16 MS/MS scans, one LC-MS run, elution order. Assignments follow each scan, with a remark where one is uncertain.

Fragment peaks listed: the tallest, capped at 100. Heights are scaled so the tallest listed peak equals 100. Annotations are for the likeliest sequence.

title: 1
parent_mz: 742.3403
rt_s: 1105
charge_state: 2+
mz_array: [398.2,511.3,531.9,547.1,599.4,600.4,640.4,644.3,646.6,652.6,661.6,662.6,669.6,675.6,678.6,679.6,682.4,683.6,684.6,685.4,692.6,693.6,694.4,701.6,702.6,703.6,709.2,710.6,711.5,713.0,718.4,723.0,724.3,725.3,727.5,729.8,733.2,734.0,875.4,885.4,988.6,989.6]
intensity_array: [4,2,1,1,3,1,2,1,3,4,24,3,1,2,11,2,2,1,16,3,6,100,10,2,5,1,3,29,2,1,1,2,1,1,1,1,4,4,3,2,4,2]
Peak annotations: 398.2: b4-H3PO4, 511.3: b5-H3PO4, 599.4: y5, 600.4: y5 M+1, 640.4: b6-H3PO4, 693.6: precursor-H3PO4++, 875.4: y7, 885.4: b7, 988.6: y8, 989.6: y8 M+1
Proposed sequence: RAS(+79.97)TIEM(+15.99)PQQAR
P(correct): 50%
Other contenders: RAST(+79.97)IEM(+15.99)PQQAR [40%]
From protein: Phospholamban (Pln, P61014); Precursor neutral mass: 1482.666 Da

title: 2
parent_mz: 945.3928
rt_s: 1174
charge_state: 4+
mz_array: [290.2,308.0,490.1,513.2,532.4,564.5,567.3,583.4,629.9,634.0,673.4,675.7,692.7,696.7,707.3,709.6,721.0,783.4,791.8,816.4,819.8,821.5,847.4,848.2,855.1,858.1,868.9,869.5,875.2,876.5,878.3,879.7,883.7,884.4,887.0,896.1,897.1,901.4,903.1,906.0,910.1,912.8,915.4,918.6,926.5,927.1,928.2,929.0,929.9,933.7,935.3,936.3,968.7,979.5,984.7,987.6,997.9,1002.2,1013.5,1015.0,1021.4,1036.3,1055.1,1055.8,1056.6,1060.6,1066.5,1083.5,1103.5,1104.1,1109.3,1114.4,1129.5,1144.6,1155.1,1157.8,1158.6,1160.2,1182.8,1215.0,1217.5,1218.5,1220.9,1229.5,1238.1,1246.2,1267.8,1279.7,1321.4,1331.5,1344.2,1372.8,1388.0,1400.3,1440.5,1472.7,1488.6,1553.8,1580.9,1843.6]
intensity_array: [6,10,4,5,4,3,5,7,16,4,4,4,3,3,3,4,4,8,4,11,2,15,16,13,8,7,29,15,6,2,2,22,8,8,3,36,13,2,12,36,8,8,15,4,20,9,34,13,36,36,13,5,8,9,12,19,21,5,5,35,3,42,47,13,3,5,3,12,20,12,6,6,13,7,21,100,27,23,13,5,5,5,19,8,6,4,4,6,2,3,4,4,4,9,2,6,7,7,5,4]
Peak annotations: -
Proposed sequence: no confident match
Precursor neutral mass: 3777.542 Da

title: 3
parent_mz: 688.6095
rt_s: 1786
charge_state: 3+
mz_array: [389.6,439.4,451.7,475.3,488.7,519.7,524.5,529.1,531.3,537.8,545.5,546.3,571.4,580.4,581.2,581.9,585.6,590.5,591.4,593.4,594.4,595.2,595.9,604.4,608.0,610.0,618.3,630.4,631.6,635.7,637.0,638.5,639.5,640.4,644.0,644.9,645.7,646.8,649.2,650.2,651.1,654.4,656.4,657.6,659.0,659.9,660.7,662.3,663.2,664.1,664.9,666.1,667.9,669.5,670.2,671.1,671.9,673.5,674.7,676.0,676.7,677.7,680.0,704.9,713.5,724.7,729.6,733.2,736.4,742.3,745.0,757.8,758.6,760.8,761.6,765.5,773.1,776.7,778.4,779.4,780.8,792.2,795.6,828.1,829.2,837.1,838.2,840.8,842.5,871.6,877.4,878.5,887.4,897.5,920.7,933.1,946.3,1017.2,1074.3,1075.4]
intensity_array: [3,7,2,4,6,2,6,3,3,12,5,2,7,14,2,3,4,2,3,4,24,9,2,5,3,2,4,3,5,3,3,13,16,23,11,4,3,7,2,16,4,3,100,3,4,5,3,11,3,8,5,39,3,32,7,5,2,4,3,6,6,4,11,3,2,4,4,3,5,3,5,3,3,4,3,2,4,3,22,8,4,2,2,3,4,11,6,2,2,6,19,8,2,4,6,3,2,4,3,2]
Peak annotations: 475.3: y3, 537.8: b9++, 594.4: b10++, 638.5: b12-H3PO4++, 644.0: b11++, 656.4: precursor-H3PO4+++, 773.1: b6, 778.4: y6, 779.4: y6 M+1, 837.1: y14++, 877.4: y7, 878.5: y7 M+1, 1017.2: b8, 1074.3: b9, 1075.4: b9 M+1
Proposed sequence: SHS(+79.97)HEDEDGIVSSEYHR
P(correct): 60%
Other contenders: S(+79.97)HSHEDEDGIVSSEYHR [35%]
From protein: Histidine rich calcium binding protein (Hrc, G5E8J6); Precursor neutral mass: 2062.807 Da

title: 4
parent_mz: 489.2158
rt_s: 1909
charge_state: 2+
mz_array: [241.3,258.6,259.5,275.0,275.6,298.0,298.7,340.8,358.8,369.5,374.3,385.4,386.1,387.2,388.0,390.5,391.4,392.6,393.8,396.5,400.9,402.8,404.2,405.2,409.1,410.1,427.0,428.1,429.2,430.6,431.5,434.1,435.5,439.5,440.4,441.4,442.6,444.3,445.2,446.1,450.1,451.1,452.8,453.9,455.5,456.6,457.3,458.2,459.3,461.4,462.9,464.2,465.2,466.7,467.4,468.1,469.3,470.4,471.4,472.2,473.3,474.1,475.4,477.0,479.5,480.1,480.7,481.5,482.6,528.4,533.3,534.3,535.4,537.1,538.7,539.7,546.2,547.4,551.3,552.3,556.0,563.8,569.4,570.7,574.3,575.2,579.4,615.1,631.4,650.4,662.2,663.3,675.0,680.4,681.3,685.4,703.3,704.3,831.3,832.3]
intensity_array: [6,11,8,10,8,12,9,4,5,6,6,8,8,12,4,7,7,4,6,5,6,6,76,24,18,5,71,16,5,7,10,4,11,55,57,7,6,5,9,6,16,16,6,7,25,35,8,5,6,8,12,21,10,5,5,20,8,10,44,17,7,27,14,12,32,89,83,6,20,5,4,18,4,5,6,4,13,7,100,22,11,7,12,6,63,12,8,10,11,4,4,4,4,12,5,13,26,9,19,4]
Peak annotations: 298.0: b3, 404.2: y3, 409.1: b4-H2O, 427.0: b4, 428.1: b4 M+1, 480.1: precursor-H2O++, 533.3: y4-H2O, 534.3: y4-NH3, 535.4: y4-NH3 M+1, 551.3: y4, 552.3: y4 M+1, 574.3: b5, 575.2: b5 M+1, 663.3: y5-NH3, 680.4: y5, 681.3: y5 M+1, 703.3: b6, 704.3: b6 M+1, 831.3: b7, 832.3: b7 M+1
Proposed sequence: (-17.03)-QGEEFEQK
P(correct): 95%
Other contenders: none close
Calculated mass: 976.4138 Da; From protein: Adenylate kinase isoenzyme 1 (Ak1, Q9R0Y5); Precursor neutral mass: 976.417 Da; Residues whose order the peaks leave open: Q1-E3

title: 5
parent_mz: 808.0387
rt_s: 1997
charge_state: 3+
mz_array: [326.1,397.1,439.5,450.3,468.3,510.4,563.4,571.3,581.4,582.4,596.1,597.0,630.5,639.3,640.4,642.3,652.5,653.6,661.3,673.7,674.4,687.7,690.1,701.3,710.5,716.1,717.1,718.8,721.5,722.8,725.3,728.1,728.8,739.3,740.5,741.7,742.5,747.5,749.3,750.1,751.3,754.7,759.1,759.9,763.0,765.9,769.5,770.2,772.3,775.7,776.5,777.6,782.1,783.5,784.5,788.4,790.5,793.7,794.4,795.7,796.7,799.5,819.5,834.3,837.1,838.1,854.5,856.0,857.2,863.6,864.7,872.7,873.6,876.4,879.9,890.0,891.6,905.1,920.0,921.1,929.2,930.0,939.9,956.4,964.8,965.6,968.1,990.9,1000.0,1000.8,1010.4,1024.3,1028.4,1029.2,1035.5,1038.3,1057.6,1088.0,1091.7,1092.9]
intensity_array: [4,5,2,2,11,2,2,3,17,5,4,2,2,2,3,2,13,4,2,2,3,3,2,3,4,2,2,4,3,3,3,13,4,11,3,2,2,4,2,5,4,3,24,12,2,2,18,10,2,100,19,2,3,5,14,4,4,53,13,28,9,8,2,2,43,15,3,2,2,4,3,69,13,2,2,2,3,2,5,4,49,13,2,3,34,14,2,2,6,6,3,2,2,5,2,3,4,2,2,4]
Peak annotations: 326.1: b5-H3PO4, 397.1: b6-H3PO4, 468.3: b7-H3PO4, 581.4: b8-H3PO4, 582.4: b8-H3PO4 M+1, 652.5: b9-H3PO4, 653.6: b9-H3PO4 M+1, 739.3: b10-H3PO4, 740.5: b10-H3PO4 M+1, 759.1: b19-H2O++, 775.7: precursor-H3PO4+++, 784.5: y27+++ or y18-H2O++, 793.7: y18++, 837.1: y19++, 872.7: y20++, 929.2: y21++, 930.0: b23-H2O++, 964.8: y22++
Proposed sequence: AAS(+79.97)GGAALASPGPGSGSGTPTGSGGKER
P(correct): 90%
Other contenders: none close
Calculated mass: 2421.0922 Da; From protein: Ras-interacting protein 1 (Rasip1, Q3U0S6); Precursor neutral mass: 2421.094 Da; Residues whose order the peaks leave open: A1-A6, P11-R28

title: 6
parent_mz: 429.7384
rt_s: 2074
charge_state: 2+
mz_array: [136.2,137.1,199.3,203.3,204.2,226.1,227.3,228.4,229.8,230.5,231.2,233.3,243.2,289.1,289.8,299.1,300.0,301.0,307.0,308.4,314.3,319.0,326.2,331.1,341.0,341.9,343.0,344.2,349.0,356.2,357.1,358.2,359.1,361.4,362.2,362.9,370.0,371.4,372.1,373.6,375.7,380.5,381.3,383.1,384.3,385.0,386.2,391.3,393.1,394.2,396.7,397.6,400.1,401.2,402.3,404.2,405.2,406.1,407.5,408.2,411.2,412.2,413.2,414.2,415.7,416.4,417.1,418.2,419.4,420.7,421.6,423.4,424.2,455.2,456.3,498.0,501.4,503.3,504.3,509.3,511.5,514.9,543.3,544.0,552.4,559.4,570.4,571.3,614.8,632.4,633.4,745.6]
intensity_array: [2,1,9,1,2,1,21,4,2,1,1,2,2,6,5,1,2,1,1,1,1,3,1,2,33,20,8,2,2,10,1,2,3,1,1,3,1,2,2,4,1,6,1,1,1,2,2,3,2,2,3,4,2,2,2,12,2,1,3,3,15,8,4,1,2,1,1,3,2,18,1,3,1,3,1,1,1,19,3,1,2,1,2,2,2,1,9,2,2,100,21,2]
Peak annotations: 199.3: a2, 227.3: b2, 289.1: y2, 356.2: b3, 357.1: b3 M+1, 404.2: y3, 405.2: y3 M+1, 420.7: precursor-H2O++, 455.2: b4, 503.3: y4, 504.3: y4 M+1, 570.4: b5, 571.3: b5 M+1, 632.4: y5, 633.4: y5 M+1
Proposed sequence: LLEVDNR
P(correct): 75%
Other contenders: none close
Precursor neutral mass: 857.462 Da

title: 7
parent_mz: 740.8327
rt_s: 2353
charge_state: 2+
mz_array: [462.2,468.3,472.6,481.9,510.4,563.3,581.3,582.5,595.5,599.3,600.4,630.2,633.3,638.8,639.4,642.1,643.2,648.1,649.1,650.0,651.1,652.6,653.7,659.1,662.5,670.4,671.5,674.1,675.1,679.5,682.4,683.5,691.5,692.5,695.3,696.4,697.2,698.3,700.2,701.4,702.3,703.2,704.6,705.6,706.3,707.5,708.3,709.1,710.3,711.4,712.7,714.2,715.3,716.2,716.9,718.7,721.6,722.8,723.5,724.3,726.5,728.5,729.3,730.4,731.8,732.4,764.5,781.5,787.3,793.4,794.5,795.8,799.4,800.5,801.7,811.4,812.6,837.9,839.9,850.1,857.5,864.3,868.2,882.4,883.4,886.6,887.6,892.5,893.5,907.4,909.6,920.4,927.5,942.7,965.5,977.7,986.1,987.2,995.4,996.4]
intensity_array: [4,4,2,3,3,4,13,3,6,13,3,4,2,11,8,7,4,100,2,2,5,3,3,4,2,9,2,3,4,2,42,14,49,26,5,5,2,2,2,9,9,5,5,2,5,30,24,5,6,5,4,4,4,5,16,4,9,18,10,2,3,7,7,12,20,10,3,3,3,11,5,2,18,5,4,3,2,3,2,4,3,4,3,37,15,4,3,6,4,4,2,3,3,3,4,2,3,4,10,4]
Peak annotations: 581.3: b6-H2O, 582.5: b6-H2O M+1, 599.3: b6, 600.4: b6 M+1, 648.1: y12++, 670.4: b7, 671.5: b7 M+1, 682.4: y6, 691.5: precursor-H3PO4++, 731.8: precursor-H2O++, 781.5: b8-H2O, 793.4: y7-H2O, 794.5: y7-H2O M+1, 799.4: b8, 800.5: b8 M+1, 882.4: y8, 883.4: y8 M+1, 995.4: y9, 996.4: y9 M+1
Proposed sequence: DAPTTLAESPSS(+79.97)PK
P(correct): 75%
Other contenders: DAPTTLAESPS(+79.97)SPK [20%]
From protein: Nascent polypeptide-associated complex subunit alpha, muscle-specific form (Naca, P70670); Precursor neutral mass: 1479.651 Da

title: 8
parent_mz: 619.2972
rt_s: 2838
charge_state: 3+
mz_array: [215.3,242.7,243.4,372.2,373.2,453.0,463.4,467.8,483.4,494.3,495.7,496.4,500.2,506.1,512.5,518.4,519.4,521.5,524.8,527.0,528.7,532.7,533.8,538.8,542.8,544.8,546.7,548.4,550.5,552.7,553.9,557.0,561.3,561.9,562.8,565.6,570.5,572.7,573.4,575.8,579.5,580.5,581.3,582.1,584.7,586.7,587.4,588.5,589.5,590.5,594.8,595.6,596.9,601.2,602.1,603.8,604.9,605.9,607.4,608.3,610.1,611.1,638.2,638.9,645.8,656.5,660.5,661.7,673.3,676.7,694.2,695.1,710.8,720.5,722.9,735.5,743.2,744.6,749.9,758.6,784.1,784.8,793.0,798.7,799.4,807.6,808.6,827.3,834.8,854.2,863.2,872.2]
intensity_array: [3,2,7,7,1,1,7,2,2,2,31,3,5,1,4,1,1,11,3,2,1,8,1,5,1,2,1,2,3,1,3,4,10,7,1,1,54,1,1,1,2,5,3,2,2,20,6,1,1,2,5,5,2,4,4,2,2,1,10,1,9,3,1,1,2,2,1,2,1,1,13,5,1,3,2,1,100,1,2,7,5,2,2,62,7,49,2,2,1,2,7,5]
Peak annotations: 372.2: b3, 373.2: b3 M+1, 483.4: y4, 495.7: y12+++, 524.8: y8++, 586.7: precursor-H3PO4+++, 694.2: y11++ or y12-H3PO4++, 743.2: y12++, 758.6: y13-H3PO4++, 798.7: y13-H2O++, 807.6: y13++, 872.2: y14++
Proposed sequence: LEEPPELNRQS(+79.97)PNPR
P(correct): 95%
Other contenders: none close
Calculated mass: 1854.8625 Da; From protein: Interferon regulatory factor 2-binding protein 2 (Irf2bp2, E9Q1P8); Precursor neutral mass: 1854.870 Da; Residues whose order the peaks leave open: P4-L7, N8-S11, P12-R15

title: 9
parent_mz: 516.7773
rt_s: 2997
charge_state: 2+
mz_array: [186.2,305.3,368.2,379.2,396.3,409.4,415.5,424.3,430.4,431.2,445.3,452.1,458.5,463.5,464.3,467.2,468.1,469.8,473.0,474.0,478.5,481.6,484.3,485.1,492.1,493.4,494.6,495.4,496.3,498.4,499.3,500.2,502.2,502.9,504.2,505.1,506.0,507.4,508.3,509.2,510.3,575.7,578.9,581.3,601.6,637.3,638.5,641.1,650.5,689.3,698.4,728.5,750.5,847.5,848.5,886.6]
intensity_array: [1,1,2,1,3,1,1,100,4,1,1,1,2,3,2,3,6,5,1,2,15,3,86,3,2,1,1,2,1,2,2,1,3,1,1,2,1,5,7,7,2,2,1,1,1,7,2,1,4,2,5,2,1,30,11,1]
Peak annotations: 396.3: b4, 424.3: y8++, 481.6: y9++, 492.1: y5-NH3, 507.4: b5-NH3, 637.3: y6, 638.5: y6 M+1, 847.5: y8, 848.5: y8 M+1
Proposed sequence: ANPIQGFSAK
P(correct): 99%
Other contenders: none close
Calculated mass: 1031.5400 Da; From protein: Cytochrome c oxidase subunit 4 isoform 1, mitochondrial (Cox4i1, P19783); Precursor neutral mass: 1031.540 Da; Residues whose order the peaks leave open: P3-I4, Q5-K10

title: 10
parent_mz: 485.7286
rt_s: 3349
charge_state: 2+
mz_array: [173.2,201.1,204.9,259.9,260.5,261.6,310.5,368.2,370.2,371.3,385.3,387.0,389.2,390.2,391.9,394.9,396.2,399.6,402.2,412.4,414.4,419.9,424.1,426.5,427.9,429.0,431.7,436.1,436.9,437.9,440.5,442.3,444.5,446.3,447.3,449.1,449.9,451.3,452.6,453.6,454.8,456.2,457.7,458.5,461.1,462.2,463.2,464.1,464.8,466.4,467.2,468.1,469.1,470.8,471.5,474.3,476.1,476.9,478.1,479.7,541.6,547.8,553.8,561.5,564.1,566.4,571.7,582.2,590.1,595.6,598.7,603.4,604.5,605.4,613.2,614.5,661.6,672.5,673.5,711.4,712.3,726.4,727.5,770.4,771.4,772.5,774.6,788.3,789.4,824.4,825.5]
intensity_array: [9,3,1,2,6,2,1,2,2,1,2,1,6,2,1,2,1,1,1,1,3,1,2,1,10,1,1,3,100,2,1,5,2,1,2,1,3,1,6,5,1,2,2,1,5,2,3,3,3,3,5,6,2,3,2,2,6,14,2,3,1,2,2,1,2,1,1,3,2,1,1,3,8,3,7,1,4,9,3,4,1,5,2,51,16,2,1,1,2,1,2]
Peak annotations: 173.2: a2, 201.1: b2, 368.2: b3, 385.3: b4-H3PO4, 389.2: y3, 436.9: precursor-H3PO4++, 476.9: precursor-H2O++, 582.2: b5, 603.4: y5, 613.2: b6-H3PO4, 672.5: y6-H3PO4, 673.5: y6-H3PO4 M+1, 711.4: b6, 712.3: b6 M+1, 726.4: b7-H3PO4, 727.5: b7-H3PO4 M+1, 770.4: y6, 771.4: y6 M+1
Proposed sequence: SLS(+79.97)DVEIK
P(correct): 60%
Other contenders: none close
Precursor neutral mass: 969.443 Da

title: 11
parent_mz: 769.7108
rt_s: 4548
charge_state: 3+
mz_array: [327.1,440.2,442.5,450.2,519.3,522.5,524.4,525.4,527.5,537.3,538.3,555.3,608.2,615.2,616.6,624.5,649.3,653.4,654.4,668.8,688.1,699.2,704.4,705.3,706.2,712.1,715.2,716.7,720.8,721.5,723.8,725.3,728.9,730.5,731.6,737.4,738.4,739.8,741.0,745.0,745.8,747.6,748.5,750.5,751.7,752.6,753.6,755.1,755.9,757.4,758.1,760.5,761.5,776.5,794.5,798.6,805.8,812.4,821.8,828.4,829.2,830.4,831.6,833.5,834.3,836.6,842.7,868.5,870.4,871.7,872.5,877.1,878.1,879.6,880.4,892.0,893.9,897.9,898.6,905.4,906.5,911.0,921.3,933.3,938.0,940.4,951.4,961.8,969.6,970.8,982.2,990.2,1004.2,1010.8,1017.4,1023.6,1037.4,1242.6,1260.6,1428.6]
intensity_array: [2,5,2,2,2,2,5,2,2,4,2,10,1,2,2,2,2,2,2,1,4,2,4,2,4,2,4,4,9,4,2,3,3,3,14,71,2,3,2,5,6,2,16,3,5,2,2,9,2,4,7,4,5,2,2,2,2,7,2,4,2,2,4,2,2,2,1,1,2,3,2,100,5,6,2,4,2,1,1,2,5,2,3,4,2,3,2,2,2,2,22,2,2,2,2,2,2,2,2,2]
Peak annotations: 442.5: b5, 524.4: y11++, 555.3: b6, 624.5: y6, 737.4: precursor-H3PO4+++, 748.5: y15++, 758.1: b16-H3PO4++, 812.4: b8, 877.1: y17++, 879.6: y9, 880.4: y9 M+1, 982.2: y19++, 1428.6: b14
Proposed sequence: VSSAPIPC(+57.02)PS(+79.97)PSPAPSAVPSPPK
P(correct): 70%
Other contenders: VSSAPIPC(+57.02)PSPS(+79.97)PAPSAVPSPPK [25%]
From protein: BAG family molecular chaperone regulator 3 (Bag3, Q9JLV1); Precursor neutral mass: 2306.111 Da

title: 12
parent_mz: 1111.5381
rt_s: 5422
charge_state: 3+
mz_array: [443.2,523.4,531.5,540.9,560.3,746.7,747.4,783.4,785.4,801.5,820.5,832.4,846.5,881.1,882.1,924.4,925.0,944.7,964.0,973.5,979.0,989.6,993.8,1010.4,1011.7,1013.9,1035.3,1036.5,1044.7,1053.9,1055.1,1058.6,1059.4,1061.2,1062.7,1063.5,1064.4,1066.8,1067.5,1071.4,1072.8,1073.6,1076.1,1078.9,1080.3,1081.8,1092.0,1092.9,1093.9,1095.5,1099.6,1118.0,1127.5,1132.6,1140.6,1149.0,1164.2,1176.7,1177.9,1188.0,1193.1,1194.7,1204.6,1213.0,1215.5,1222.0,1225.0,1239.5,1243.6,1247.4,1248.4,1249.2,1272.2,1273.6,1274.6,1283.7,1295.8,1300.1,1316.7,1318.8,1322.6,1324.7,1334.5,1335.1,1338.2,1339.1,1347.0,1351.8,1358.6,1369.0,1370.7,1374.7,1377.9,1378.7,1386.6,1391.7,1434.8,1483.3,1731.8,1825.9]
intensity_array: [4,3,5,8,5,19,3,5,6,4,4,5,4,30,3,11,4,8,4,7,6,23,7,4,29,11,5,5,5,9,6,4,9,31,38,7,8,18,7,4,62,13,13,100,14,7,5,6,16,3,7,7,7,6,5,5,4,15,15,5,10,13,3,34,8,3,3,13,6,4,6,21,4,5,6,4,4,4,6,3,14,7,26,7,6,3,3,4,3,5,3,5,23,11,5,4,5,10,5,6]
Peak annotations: 540.9: y9++, 785.4: y6, 846.5: b8, 973.5: b10-NH3, 1058.6: y20-H3PO4++, 1078.9: precursor-H3PO4+++, 1080.3: y9, 1081.8: y10-H3PO4, 1176.7: b23++, 1483.3: y28-H2O++, 1731.8: b17
Proposed sequence: MMSKAALLGSEDPAAEEPVPEVVPVQVET(+79.97)TK
P(correct): 15%
Other contenders: MMSKAALLGSEDPAAEEPVPEVVPVQVETT(+79.97)K [15%]
Precursor neutral mass: 3331.592 Da

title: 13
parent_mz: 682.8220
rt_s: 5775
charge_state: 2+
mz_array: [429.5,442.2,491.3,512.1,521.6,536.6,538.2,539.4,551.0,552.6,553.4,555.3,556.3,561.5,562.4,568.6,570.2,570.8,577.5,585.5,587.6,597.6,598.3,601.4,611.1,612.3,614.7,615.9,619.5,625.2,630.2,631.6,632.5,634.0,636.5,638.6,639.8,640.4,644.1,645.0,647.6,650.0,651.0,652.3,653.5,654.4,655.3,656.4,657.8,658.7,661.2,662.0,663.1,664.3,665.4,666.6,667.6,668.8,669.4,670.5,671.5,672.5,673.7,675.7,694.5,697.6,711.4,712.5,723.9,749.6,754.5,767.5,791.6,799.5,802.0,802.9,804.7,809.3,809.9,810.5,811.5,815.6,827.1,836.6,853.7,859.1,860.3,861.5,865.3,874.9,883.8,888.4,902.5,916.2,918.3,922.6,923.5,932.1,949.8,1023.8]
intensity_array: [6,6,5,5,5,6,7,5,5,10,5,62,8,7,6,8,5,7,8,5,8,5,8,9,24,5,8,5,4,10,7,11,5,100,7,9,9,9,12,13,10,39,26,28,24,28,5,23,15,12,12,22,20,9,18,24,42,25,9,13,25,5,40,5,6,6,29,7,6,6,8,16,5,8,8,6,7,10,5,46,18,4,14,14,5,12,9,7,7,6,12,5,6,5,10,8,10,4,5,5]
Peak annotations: -
Proposed sequence: no peptide assigned
Precursor neutral mass: 1363.629 Da

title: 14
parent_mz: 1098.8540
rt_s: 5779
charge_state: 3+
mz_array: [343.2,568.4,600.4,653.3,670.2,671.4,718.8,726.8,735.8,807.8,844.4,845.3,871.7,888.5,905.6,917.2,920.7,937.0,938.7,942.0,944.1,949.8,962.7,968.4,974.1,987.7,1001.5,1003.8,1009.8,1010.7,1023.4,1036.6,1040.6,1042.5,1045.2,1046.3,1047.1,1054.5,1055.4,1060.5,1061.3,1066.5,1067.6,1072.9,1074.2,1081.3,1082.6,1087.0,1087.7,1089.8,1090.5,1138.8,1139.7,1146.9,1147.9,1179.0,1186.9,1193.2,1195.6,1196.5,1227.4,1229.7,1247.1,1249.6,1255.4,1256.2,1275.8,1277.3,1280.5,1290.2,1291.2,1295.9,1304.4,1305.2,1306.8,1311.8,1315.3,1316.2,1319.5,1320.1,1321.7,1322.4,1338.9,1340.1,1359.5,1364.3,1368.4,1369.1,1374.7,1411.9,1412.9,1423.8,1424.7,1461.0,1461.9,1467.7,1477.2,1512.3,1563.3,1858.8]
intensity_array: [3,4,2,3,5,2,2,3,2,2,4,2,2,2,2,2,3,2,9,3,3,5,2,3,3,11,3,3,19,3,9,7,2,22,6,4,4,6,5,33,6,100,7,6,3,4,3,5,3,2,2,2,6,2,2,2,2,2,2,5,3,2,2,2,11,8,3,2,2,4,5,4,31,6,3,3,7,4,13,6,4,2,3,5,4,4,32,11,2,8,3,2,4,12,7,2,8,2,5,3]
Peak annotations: 343.2: y3, 568.4: y5, 937.0: y16++, 938.7: y17-H3PO4++, 987.7: y17++, 1001.5: b11-NH3, 1009.8: y29-H3PO4+++, 1023.4: y28+++, 1040.6: y9-H3PO4, 1042.5: y29+++, 1066.5: precursor-H3PO4+++, 1195.6: y21++, 1255.4: y23-H3PO4++, 1304.4: y23++, 1315.3: b26-H3PO4++, 1319.5: y25-H3PO4++, 1321.7: b14, 1368.4: y25++, 1411.9: y27-H3PO4++, 1461.0: y27++, 1858.8: b19
Proposed sequence: GIGFGQGAGC(+57.02)LSTDTGEHLGLQFQQS(+79.97)PKPAR
P(correct): 99%
Other contenders: none close
Calculated mass: 3293.5289 Da; From protein: Cysteine and glycine-rich protein 3 (Csrp3, P50462); Precursor neutral mass: 3293.540 Da; Residues whose order the peaks leave open: G1-I2, G5-Q6, G7-A8, G9-C10, L11-D14, G16-L19, G20-S26, P27-K28, P29-R31

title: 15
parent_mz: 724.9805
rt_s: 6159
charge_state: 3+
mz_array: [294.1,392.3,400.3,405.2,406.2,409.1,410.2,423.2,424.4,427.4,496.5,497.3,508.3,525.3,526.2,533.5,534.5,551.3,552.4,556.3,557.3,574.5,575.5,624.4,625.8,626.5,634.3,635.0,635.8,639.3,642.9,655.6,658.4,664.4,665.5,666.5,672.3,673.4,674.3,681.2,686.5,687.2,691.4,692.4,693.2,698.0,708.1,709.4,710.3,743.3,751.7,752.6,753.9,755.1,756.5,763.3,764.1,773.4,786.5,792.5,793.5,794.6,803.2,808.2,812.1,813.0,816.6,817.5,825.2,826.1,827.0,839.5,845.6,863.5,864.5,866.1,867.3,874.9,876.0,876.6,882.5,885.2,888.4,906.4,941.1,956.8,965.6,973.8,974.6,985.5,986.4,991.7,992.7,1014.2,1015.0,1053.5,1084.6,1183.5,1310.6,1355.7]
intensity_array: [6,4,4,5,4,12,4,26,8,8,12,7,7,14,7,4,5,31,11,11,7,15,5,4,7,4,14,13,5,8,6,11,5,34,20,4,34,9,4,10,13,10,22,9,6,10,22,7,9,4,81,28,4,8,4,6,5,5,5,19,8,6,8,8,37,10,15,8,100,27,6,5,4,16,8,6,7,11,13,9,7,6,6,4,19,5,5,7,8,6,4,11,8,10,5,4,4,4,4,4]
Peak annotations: 405.2: y3-H2O, 409.1: b4-NH3, 410.2: b4-NH3 M+1, 423.2: y3, 424.4: y3 M+1, 496.5: y8++, 497.3: a5, 525.3: b5, 551.3: y4, 552.4: y4 M+1, 634.3: y10++, 664.4: y5, 672.3: b6, 673.4: b6 M+1, 691.4: b12++, 708.1: y11++, 751.7: y12++, 792.5: y6, 793.5: y6 M+1, 812.1: b14++, 825.2: y13++, 863.5: y7, 864.5: y7 M+1, 874.9: y14++, 876.0: b15++, 888.4: b8-H2O, 906.4: b8, 974.6: y8-NH3, 991.7: y8, 992.7: y8 M+1, 1014.2: b17++, 1015.0: y16++, 1053.5: b9, 1084.6: b10-H3PO4, 1310.6: b11
Proposed sequence: GSS(+79.97)NVFSM(+15.99)FEQAQIQEFK
P(correct): 90%
Other contenders: GS(+79.97)SNVFSM(+15.99)FEQAQIQEFK [10%]
Calculated mass: 2171.9235 Da; From protein: Myosin regulatory light chain 2, atrial isoform (Myl7, Q9QVP4); Precursor neutral mass: 2171.920 Da; Residues whose order the peaks leave open: G1-S2, S3-N4, E16-F17

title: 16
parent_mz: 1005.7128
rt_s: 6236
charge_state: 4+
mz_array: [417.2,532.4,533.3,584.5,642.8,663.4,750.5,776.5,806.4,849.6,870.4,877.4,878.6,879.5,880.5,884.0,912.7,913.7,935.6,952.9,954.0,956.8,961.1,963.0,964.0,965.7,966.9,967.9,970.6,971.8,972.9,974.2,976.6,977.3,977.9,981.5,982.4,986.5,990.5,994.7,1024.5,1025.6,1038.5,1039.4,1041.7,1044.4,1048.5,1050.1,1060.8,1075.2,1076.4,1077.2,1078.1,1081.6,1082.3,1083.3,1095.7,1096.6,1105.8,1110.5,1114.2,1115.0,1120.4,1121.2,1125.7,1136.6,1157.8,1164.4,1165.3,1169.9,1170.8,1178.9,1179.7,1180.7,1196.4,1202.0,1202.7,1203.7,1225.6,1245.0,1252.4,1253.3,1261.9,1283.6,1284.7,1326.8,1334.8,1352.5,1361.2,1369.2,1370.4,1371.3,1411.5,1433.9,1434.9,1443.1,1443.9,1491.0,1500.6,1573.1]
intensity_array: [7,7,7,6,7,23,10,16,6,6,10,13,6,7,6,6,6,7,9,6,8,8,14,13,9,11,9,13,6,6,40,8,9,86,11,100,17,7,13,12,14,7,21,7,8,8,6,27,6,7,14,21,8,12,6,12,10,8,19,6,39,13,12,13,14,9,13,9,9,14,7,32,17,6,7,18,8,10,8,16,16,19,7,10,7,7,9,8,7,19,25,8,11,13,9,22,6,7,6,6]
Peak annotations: -
Proposed sequence: unknown
Precursor neutral mass: 4018.822 Da

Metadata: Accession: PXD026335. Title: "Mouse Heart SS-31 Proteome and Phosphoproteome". Sample species: Mus musculus. The peptides result from digestion with trypsin. Tandem mass spectra were obtained by CID. Fragment tolerance: 0.5 m/z.